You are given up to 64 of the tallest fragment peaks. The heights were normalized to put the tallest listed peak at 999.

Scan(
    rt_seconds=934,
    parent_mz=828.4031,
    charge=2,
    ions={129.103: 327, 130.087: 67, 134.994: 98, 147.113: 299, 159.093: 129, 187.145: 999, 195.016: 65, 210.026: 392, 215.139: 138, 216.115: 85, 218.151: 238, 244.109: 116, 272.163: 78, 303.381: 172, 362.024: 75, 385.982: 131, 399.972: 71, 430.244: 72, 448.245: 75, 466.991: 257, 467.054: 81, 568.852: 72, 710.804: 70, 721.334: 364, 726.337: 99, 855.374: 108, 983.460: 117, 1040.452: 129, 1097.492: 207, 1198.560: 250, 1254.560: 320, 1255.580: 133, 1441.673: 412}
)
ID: TIGWTNKEYDETAK [0.99]
Chemical formula: C73H110N18O26 | Theoretical neutral mass: 1654.7839 Da | Precursor error: +4.7 ppm | Share of listed intensity explained: 66% | Bonds covered: 10 of 13 | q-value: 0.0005 | Precursor neutral mass: 1654.792 Da
Ion assignments: 129.103 [y1-H2O+], 130.087 [y1-NH3+], 147.113 [y1+], 159.093 [W immonium], 187.145 [a2+], 215.139 [b2+], 216.115 [int GW-CO], 218.151 [y2+], 244.109 [int GW], 272.163 [b3+], 448.245 [y4+], 721.334 [y12++], 726.337 [y6+], 855.374 [y7+], 983.460 [y8+], 1097.492 [y9+], 1198.560 [y10+], 1441.673 [y12+]

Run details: The enzyme used for digestion was trypsin. Peptides were fragmented with HCD and the spectra were recorded on Q Exactive HF.